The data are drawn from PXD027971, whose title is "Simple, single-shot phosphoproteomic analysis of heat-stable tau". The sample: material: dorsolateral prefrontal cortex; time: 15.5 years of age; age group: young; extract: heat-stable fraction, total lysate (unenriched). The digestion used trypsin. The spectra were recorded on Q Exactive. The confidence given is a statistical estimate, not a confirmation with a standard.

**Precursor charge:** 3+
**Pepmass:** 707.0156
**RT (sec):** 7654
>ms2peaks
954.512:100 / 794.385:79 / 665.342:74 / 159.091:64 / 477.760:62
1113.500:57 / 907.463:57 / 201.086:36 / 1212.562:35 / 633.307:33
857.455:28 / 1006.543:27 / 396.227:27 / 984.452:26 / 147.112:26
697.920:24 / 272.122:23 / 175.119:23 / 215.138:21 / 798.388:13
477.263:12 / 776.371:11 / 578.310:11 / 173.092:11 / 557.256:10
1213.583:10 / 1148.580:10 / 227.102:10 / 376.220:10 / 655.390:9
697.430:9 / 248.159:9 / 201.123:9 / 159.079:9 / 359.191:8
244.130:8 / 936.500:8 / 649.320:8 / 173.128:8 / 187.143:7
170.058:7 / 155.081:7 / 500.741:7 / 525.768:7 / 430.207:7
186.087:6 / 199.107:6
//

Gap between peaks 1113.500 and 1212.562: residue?
A residue mass of 99.068, that of valine (V), matches the observed gap of 99.062.

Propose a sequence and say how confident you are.
LTGLHEM[Oxidation]WEVLESTTQTK - 0.99

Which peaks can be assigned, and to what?
794.385,y7
665.342,y6
159.091,immonium W
1113.500,b9
907.463,y8
1212.562,b10
1006.543,y9
984.452,b8
147.112,y1
215.138,b2
798.388,b7
477.263,y4
776.371,y7-H2O
578.310,y5
557.256,b9^2+
376.220,y3
248.159,y2
359.191,y3-NH3
187.143,a2